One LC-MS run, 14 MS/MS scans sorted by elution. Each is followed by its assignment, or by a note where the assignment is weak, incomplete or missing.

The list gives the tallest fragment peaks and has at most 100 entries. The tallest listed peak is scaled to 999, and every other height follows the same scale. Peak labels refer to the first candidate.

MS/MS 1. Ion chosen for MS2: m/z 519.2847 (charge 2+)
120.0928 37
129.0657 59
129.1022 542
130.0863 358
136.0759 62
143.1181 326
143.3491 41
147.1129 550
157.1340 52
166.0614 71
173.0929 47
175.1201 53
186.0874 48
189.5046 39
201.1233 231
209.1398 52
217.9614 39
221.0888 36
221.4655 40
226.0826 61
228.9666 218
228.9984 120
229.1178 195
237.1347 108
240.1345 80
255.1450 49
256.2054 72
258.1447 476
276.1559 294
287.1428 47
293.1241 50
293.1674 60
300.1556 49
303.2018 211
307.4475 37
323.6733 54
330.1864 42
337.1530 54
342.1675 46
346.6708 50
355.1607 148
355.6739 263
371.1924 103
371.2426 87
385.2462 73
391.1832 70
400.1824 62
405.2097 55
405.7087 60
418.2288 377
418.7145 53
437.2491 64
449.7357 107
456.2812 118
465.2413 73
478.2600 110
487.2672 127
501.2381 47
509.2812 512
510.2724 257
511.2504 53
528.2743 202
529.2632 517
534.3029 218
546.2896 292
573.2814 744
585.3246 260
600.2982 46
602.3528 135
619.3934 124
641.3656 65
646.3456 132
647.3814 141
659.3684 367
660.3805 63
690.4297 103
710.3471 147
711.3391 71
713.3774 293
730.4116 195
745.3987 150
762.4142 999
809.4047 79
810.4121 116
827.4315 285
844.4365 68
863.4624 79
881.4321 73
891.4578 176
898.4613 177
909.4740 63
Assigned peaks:
147.1129	y(1) +K
276.1559	y(2) +E
391.1832	y(3) +D
371.2426	b(3) +RTI
534.3029	b(4) +Y
647.3814	b(5) +I
762.4142	b(6) +D
891.4578	b(7) +E
129.1022	y(1)-H2O
130.0863	y(1)-NH3
258.1447	y(2)-H2O
619.3934	a(5)
863.4624	a(7)
136.0759	imm Y
Match: RTIYIDEK (60%); another sequence or form (40%)
Measured neutral mass: 1036.555 Da

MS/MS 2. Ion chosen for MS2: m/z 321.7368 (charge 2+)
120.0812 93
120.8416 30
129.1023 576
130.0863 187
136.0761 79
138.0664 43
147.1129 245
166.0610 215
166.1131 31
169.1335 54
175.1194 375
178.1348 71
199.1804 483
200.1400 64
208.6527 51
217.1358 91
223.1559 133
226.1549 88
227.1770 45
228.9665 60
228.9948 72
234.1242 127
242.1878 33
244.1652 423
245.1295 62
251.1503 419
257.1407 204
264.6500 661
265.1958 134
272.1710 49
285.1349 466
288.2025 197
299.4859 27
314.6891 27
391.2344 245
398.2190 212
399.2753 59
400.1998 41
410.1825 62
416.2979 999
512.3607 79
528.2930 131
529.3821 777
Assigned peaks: no assignments
Match: not identified
Measured neutral mass: 641.459 Da

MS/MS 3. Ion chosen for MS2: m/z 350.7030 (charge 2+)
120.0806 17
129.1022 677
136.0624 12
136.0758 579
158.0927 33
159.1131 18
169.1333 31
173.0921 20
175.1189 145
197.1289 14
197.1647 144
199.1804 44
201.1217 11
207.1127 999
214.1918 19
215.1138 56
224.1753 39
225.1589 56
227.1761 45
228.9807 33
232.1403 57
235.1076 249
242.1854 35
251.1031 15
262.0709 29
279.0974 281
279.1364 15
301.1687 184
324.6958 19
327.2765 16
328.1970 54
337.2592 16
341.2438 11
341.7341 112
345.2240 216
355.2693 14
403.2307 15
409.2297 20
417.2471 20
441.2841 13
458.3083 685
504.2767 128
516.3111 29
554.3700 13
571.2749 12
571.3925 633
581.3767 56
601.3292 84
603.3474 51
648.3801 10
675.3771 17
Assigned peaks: no assignments
Match: no reliable match
Measured neutral mass: 699.391 Da

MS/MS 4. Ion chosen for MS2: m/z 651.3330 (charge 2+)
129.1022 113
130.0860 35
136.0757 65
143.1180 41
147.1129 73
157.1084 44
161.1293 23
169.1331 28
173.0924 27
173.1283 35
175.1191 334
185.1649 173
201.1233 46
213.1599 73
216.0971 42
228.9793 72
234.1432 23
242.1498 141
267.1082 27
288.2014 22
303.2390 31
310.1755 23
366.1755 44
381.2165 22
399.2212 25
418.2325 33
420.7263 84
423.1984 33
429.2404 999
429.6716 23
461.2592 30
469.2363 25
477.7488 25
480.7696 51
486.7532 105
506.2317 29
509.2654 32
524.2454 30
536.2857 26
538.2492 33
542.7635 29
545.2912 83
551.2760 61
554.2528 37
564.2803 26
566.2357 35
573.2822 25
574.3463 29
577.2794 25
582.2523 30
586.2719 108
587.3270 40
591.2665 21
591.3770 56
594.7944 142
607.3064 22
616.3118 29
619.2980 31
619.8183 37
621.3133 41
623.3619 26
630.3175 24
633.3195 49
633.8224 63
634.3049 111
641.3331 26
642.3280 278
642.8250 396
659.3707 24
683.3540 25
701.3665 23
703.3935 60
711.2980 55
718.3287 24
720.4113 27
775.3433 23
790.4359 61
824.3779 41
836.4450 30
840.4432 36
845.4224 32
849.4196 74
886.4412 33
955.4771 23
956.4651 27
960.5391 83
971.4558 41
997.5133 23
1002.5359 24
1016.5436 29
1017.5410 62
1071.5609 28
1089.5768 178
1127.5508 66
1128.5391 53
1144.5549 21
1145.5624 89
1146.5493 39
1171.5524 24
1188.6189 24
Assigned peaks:
175.1191	y(1) +R
591.3770	y(4) +LFR
720.4113	y(5) +E
429.2404	y(6) 2+ +H
486.7532	y(7) 2+ +D
551.2760	y(8) 2+ +E
594.7944	y(9) 2+ +S
201.1233	b(2) +IS
582.2523	b(5) +EDH
711.2980	b(6) +E
824.3779	b(7) +L
971.4558	b(8) +F
1127.5508	b(9) +R
564.2803	b(9) 2+
157.1084	y(1)-H2O
461.2592	y(3)-NH3
574.3463	y(4)-NH3
703.3935	y(5)-NH3
840.4432	y(6)-NH3
420.7263	y(6)-NH3 2+
955.4771	y(7)-NH3
477.7488	y(7)-H2O 2+
542.7635	y(8)-NH3 2+
1171.5524	y(9)-NH3
586.2719	y(9)-NH3 2+
173.1283	a(2)
642.3280	p-H2O 2+
642.8250	p-NH3 2+
267.1082	int HE
Match: ISEDHELFRR (99%)
Chemical formula: C56H88N18O18 | Theoretical neutral mass: 1300.6524 Da | Precursor error: -0.7 ppm | Explained intensity: 51% | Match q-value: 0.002 | Measured neutral mass: 1300.651 Da | Stretches of unproven order: none

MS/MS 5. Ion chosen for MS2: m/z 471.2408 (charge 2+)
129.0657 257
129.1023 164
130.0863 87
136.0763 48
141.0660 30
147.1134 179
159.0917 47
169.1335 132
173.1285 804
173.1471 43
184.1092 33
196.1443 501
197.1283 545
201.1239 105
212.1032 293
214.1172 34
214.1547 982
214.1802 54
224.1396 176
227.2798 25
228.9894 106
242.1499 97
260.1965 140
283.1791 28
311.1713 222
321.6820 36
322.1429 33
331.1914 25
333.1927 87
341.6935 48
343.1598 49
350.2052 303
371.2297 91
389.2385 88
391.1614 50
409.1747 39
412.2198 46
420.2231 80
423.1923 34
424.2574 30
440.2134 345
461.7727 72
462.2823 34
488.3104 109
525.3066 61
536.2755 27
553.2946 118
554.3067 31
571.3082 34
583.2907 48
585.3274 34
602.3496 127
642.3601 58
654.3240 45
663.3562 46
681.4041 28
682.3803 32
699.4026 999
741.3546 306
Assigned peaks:
147.1134	y(1) +K
333.1927	y(2) +W
420.2231	y(3) +S
583.2907	y(4) +Y
654.3240	y(5) +A
741.3546	y(6) +S
201.1239	b(2) +SL
129.1023	y(1)-H2O
130.0863	y(1)-NH3
173.1285	a(2)
322.1429	int SAY
409.1747	int SAYS
136.0763	imm Y
159.0917	imm W
Match: SLSAYSWK (95%)
Chemical formula: C44H64N10O13 | Theoretical neutral mass: 940.4654 Da | Precursor error: +1.7 ppm | Explained intensity: 24% | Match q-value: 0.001 | Measured neutral mass: 940.467 Da | Stretches of unproven order: S1-L2

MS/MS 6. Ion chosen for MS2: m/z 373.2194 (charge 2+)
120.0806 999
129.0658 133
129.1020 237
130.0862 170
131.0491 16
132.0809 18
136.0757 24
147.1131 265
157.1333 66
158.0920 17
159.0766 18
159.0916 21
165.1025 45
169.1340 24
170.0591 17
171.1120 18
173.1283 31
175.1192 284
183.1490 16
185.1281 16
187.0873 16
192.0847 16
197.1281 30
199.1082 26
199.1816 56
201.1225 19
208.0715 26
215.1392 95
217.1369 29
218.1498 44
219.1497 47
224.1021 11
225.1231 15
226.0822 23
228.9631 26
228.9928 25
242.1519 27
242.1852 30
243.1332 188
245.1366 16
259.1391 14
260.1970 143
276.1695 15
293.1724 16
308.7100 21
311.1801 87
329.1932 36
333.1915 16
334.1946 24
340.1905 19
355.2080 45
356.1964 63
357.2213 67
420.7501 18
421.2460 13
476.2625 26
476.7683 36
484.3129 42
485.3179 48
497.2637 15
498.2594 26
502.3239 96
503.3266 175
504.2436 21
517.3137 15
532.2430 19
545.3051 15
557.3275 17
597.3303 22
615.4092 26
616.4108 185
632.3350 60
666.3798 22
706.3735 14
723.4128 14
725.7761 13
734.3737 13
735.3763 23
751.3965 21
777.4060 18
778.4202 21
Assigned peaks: no assignments
Match: none found
Measured neutral mass: 744.424 Da

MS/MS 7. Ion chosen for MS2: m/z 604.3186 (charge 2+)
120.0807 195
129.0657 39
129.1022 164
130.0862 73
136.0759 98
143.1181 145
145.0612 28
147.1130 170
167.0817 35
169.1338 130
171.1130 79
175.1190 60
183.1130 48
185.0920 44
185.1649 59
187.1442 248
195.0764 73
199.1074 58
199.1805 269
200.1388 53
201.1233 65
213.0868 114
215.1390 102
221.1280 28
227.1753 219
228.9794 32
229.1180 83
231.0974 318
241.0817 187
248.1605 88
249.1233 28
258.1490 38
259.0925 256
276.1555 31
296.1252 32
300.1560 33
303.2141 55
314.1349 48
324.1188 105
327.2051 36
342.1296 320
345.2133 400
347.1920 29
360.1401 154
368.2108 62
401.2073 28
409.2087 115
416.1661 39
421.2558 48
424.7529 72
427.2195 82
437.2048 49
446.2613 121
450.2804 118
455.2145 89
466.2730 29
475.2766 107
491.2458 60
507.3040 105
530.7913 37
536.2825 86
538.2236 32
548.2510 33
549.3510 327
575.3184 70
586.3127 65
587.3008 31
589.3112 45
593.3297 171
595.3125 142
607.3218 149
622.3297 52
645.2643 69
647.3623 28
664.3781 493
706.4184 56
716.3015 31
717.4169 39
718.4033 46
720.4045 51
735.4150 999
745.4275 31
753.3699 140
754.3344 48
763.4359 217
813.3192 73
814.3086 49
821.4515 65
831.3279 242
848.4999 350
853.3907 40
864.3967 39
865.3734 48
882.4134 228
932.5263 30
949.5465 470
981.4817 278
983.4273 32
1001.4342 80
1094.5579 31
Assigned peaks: no assignments
Match: unknown
Measured neutral mass: 1206.623 Da

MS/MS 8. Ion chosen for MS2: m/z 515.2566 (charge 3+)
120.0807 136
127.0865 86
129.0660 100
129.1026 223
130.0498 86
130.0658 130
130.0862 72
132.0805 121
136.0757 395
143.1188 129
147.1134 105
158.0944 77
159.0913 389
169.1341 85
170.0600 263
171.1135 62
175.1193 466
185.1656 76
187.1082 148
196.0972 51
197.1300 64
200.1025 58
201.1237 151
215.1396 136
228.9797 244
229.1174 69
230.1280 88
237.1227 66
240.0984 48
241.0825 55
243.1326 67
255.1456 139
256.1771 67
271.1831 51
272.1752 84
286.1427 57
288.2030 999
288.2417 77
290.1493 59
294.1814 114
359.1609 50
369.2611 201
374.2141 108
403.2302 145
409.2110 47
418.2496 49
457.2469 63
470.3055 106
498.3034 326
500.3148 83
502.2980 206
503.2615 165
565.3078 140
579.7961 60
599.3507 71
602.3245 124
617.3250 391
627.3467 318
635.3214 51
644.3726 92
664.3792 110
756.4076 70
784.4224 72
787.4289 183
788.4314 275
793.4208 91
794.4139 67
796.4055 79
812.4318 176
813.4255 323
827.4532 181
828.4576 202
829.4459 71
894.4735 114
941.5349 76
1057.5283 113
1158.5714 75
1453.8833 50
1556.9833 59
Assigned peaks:
175.1193	y(1) +R
290.1493	y(2) +D
565.3078	y(4) +FK
664.3792	y(5) +V
793.4208	y(6) +E
894.4735	y(7) +T
1057.5283	y(8) +Y
1158.5714	y(9) +T
579.7961	y(9) 2+
158.0944	y(1)-NH3
635.3214	y(10)-NH3 2+
230.1280	a(2)
120.0807	imm F
136.0757	imm Y
159.0913	imm W
Match: WAQTYTEVFKDR (99%)
Chemical formula: C71H102N18O21 | Theoretical neutral mass: 1542.7467 Da | Precursor error: +0.8 ppm | Explained intensity: 21% | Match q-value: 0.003 | Measured neutral mass: 1542.748 Da | Stretches of unproven order: W1-Q3, F9-K10
Looks chimeric with: RVLEEQGLDVDIR (3+, m/z 514.61): b(2) 256.1771, y(2) 288.2030, b(3) 369.2611, y(3) 403.2302, b(4) 498.3034, y(4) 502.2980, y(5) 617.3250, b(5) 627.3467, y(7) 787.4289, b(7) 812.4318

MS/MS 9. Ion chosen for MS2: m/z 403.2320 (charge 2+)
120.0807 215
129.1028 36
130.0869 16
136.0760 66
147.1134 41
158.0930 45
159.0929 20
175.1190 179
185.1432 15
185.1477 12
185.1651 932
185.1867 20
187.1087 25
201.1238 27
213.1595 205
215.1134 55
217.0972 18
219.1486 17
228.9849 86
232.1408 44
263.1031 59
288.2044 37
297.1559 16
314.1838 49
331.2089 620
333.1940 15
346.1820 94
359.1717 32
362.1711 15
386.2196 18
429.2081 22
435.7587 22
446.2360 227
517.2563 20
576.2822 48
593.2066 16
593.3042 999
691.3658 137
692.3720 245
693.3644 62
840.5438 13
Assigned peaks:
175.1190	y(1) +R
232.1408	y(2) +G
331.2089	y(3) +V
446.2360	y(4) +D
593.3042	y(5) +F
297.1559	y(5) 2+
692.3720	y(6) +V
213.1595	b(2) +LV
158.0930	y(1)-NH3
215.1134	y(2)-NH3
314.1838	y(3)-NH3
429.2081	y(4)-NH3
576.2822	y(5)-NH3
185.1651	a(2)
263.1031	int FD
362.1711	int VFD
120.0807	imm F
Match: LVFDVGR (95%)
Chemical formula: C37H60N10O10 | Theoretical neutral mass: 804.4494 Da | Precursor error: +0.1 ppm | Explained intensity: 82% | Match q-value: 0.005 | Measured neutral mass: 804.449 Da | Stretches of unproven order: none

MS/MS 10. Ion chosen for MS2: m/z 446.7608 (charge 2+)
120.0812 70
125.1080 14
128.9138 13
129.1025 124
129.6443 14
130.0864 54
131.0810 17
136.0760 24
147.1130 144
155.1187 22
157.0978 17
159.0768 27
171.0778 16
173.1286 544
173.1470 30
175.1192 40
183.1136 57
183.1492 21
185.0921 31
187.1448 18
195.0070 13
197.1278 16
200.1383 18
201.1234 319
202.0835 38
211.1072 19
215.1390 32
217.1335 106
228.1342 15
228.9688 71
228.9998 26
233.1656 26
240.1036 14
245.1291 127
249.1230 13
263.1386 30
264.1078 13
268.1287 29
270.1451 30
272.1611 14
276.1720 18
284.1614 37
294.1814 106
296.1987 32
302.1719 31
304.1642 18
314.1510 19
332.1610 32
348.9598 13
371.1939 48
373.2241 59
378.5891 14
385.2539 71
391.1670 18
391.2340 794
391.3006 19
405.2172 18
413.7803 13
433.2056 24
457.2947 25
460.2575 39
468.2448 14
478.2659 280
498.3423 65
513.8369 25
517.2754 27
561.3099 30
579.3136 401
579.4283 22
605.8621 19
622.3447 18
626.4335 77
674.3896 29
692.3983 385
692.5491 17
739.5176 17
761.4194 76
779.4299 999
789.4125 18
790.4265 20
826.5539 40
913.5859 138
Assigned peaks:
147.1130	y(1) +K
294.1814	y(2) +F
391.2340	y(3) +P
478.2659	y(4) +S
579.3136	y(5) +T
692.3983	y(6) +I
779.4299	y(7) +S
201.1234	b(2) +IS
129.1025	y(1)-H2O
130.0864	y(1)-NH3
276.1720	y(2)-H2O
373.2241	y(3)-H2O
460.2575	y(4)-H2O
674.3896	y(6)-H2O
761.4194	y(7)-H2O
183.1136	b(2)-H2O
296.1987	b(3)-H2O
173.1286	a(2)
157.0978	int SP-CO
185.0921	int SP
187.1448	int IT-CO
197.1278	int IT-H2O
215.1390	int IT
217.1335	int PF-CO
245.1291	int PF
284.1614	int SIT-H2O
302.1719	int SIT
314.1510	int SPF-H2O
332.1610	int SPF
433.2056	int TSPF
120.0812	imm F
Match: ISITSPFK (99%)
Chemical formula: C42H69N9O12 | Theoretical neutral mass: 891.5066 Da | Precursor error: +0.5 ppm | Explained intensity: 78% | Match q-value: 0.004 | Measured neutral mass: 891.507 Da | Stretches of unproven order: none

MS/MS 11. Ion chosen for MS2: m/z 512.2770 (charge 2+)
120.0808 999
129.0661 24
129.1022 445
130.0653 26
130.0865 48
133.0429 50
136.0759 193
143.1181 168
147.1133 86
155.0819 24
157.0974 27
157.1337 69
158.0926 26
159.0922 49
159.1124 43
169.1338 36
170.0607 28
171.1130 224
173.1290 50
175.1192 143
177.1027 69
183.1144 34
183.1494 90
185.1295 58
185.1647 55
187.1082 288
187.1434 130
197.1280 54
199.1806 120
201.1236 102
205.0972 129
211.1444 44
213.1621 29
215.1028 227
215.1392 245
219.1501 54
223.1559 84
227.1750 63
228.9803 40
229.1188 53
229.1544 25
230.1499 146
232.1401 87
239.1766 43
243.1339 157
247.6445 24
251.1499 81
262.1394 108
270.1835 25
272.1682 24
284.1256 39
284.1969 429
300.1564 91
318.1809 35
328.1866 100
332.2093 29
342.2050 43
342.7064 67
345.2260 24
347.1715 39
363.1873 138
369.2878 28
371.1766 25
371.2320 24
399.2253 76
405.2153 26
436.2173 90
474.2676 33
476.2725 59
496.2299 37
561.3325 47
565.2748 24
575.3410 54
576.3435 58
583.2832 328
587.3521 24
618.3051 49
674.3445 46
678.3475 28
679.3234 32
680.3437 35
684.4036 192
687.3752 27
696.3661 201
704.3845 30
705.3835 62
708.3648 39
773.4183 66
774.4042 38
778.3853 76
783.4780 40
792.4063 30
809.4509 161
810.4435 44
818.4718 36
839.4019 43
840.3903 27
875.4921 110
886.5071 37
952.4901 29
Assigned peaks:
175.1192	y(1) +R
436.2173	y(4) +SSS
583.2832	y(5) +F
696.3661	y(6) +I
809.4509	y(7) +L
215.1028	b(2) +DV
328.1866	b(3) +L
158.0926	y(1)-NH3
565.2748	y(5)-H2O
187.1082	a(2)
120.0808	imm F
Match: DVLIFSSSR (75%); another sequence or form (25%)
Measured neutral mass: 1022.539 Da

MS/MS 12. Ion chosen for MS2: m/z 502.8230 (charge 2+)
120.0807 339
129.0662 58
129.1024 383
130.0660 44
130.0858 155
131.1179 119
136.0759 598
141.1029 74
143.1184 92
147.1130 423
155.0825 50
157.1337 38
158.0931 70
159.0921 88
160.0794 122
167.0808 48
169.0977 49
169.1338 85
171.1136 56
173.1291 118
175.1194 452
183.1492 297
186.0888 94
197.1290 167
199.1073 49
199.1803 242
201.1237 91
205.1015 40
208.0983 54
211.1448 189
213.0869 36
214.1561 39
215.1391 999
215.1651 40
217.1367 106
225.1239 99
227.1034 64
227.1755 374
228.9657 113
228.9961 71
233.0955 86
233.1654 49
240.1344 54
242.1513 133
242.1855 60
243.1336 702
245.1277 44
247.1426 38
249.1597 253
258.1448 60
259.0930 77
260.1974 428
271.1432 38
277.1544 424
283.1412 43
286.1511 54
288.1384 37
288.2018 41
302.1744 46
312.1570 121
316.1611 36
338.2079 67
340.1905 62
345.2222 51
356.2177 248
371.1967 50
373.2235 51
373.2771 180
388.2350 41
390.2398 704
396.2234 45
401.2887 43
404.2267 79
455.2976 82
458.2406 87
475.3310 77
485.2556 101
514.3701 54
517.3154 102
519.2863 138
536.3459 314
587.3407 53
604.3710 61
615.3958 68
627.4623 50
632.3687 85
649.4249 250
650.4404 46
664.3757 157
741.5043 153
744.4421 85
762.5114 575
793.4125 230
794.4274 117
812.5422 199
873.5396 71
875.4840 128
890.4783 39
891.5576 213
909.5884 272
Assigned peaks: no assignments
Match: unknown
Measured neutral mass: 1003.631 Da

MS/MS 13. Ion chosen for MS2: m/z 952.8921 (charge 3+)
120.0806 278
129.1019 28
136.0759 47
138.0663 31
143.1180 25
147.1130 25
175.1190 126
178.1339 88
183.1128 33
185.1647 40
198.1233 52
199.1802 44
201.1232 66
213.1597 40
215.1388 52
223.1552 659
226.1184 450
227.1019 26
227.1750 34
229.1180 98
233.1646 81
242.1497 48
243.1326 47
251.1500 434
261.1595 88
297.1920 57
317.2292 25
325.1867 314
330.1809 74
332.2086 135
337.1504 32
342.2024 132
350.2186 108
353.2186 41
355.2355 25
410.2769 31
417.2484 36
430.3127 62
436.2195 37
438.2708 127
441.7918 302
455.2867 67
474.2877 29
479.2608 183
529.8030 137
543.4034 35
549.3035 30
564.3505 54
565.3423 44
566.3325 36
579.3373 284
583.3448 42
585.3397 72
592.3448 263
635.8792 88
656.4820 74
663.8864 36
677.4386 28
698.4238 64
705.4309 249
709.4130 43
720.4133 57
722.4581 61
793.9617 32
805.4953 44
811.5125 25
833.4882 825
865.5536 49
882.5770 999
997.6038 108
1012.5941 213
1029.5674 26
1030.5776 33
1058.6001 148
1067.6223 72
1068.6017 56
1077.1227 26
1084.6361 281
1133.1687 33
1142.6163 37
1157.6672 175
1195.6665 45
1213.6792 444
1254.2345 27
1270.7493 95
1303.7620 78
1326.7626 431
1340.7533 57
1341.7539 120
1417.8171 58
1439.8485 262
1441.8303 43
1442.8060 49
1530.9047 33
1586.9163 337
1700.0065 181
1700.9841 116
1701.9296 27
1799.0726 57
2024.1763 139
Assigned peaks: no assignments
Match: no peptide assigned
Measured neutral mass: 2855.654 Da

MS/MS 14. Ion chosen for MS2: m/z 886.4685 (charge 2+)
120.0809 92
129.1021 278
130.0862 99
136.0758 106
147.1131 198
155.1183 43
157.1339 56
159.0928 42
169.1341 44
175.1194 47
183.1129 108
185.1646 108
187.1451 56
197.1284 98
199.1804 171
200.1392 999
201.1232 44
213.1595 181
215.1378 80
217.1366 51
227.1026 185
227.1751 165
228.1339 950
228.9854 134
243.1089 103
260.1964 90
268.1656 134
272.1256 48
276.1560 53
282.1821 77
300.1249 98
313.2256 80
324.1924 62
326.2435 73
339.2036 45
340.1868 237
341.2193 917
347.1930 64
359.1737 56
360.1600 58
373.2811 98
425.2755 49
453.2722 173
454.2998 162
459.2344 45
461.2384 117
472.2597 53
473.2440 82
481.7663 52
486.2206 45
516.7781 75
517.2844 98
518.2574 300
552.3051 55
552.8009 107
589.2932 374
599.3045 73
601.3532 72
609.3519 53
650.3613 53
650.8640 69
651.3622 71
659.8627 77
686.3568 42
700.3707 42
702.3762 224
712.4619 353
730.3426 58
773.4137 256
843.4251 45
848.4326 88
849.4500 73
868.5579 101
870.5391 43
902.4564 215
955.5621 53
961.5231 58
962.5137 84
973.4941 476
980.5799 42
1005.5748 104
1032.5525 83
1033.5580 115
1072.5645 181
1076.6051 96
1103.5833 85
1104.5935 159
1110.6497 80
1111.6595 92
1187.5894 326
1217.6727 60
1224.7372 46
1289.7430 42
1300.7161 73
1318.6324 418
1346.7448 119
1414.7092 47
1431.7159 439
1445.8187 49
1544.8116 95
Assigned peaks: no assignments
Match: unassigned
Measured neutral mass: 1770.922 Da
Some peaks fit a peptide that may have been co-isolated: KPVM(+15.99)NYVLAALTLLNQGVPEIIIK (3+, m/z 885.18): y(1) 147.1131, y(2) 260.1964, y(3) 373.2811, b(4) 472.2597, y(6) 712.4619, b(7) 848.4326, b(8) 961.5231, b(9) 1032.5525, y(10) 1110.6497

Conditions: Protease used: trypsin. Mass spectrometer: Orbitrap Exploris 480. Fragmentation method: HCD.